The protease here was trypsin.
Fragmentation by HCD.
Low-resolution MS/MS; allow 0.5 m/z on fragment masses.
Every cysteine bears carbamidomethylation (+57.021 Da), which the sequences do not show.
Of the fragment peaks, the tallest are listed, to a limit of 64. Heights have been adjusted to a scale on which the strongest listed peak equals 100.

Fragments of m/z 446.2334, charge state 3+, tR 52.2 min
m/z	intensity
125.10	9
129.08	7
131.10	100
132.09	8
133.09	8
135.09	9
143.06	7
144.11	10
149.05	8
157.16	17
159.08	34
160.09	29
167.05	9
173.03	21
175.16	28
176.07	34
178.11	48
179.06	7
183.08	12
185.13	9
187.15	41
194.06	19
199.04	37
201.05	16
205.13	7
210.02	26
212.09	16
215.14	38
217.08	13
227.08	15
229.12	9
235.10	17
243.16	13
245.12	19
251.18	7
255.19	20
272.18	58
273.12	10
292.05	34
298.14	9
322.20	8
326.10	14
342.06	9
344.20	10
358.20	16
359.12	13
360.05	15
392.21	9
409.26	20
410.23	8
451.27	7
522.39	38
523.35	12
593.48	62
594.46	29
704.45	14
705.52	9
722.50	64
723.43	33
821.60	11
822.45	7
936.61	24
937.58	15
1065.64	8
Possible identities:
1. SALEDVEALHPR (high, 99%)
Chemical formula: C57H93N17O20 | Mass error: +0.1 ppm | Matched intensity: 47% | Backbone bonds with an ion: 8 of 11 | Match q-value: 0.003 | Specificity: one end was not made by the enzyme
Fragment assignments: 131.10 [a(2)]; 722.50 [y(6)]; 593.48 [y(5)]; 272.18 [y(2) or b(3)]; 522.39 [y(4)]; 159.08 [b(2)]; 723.43 [y(6) 13C]; 594.46 [y(5) 13C]; 175.16 [y(1)]; 936.61 [y(8)]; 255.19 [y(2)-NH3 or b(3)-NH3]; 409.26 [y(3)]; 157.16 [y(1)-H2O]; 937.58 [y(8) 13C]; 704.45 [y(6)-H2O]; 523.35 [y(4) 13C]; 821.60 [y(7)]; 392.21 [y(3)-NH3]; 205.13 [y(3)++]; 822.45 [y(7) 13C]